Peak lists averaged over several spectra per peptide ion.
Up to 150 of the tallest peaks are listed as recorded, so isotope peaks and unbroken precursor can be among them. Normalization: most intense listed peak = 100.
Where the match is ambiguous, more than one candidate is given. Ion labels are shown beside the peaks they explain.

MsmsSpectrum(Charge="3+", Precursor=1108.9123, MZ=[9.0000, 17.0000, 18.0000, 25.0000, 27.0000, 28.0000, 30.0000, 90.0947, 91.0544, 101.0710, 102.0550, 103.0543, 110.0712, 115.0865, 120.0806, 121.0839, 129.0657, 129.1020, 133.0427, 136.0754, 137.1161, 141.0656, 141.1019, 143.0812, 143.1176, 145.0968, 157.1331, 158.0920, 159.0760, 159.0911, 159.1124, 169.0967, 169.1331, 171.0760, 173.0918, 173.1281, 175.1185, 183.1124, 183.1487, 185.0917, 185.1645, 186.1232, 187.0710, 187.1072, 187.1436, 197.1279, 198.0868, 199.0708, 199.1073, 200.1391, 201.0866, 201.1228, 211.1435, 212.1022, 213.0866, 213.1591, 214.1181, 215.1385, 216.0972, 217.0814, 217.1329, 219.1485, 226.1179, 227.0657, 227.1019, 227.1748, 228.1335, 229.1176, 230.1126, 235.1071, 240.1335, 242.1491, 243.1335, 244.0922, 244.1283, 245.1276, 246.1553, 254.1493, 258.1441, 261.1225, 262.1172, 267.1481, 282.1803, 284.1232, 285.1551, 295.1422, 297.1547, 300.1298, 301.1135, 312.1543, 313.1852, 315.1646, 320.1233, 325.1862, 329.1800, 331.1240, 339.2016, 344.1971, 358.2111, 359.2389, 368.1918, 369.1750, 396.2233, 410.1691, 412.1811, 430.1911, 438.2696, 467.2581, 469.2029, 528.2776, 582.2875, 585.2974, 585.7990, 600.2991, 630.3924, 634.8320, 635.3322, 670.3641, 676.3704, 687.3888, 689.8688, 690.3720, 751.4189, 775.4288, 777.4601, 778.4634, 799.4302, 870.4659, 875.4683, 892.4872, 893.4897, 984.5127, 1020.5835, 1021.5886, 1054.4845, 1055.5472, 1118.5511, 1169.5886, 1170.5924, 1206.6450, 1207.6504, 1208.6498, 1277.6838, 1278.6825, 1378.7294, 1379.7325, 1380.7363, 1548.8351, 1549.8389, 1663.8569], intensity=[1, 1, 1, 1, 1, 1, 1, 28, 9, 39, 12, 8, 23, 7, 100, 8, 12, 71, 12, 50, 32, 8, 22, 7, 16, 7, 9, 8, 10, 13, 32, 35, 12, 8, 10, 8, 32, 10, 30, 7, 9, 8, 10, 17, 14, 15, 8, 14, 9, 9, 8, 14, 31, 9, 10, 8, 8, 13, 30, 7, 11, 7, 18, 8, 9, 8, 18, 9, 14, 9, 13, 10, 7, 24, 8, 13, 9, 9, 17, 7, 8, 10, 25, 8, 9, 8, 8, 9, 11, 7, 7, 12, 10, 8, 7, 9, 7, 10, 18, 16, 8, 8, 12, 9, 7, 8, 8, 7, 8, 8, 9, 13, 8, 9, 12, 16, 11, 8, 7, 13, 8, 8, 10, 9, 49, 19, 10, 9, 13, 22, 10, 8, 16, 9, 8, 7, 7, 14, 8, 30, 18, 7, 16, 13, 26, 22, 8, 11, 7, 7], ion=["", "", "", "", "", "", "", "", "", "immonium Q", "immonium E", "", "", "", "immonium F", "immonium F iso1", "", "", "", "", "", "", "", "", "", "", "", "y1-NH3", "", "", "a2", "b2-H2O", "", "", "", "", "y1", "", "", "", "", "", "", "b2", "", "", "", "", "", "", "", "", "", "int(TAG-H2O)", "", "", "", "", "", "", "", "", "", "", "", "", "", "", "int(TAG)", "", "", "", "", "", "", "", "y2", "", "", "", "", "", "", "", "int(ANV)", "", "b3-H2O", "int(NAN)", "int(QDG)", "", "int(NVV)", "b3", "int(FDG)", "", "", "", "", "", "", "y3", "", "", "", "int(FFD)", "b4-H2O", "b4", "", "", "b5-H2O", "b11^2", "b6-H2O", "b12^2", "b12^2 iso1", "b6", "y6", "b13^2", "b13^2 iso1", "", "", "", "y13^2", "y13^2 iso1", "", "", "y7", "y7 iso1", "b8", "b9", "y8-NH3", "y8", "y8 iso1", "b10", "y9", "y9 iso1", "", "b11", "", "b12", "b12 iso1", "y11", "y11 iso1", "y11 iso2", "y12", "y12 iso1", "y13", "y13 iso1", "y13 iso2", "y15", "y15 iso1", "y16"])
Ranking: {"SVQDGLKAANANVVFFDGITAGEKDFSALIAR": "99%"}
Modifications: none | Molecular formula: C148H234N40O47 | Calculated monoisotopic mass: 3323.7150 Da | Source protein: Leucine-specific-binding protein (livK, P04816) | Species: Escherichia coli

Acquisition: The sample under study is from Escherichia coli. Tandem mass spectra were obtained by HCD.